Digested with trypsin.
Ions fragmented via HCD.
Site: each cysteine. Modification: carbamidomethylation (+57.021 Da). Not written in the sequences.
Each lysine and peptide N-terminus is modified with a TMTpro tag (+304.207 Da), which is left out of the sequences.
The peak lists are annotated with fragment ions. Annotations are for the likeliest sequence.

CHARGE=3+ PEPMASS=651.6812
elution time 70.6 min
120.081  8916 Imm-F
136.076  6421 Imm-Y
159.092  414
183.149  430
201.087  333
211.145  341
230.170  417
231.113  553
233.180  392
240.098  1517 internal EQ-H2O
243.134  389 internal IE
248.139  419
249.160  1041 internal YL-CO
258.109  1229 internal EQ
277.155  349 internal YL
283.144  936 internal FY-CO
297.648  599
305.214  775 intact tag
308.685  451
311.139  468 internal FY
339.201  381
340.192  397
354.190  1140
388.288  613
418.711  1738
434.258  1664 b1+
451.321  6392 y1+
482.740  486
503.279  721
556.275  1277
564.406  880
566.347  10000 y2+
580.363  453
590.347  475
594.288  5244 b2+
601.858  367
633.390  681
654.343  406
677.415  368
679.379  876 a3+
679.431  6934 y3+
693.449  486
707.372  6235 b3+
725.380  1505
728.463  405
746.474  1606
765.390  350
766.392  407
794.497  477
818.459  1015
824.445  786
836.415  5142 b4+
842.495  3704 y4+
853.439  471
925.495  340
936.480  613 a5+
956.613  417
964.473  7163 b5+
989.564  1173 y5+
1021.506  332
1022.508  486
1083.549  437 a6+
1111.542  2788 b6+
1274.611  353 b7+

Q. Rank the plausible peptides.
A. ECIEQFYLDK
Confidence in the match: confident
Runners-up: none

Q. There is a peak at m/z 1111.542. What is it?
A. The ion b6+ accounts for m/z 1111.542: the first 6 residues (ECIEQF), charge 1+.

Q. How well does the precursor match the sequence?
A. We calculate m/z 651.6810, so the error is +0.4 ppm.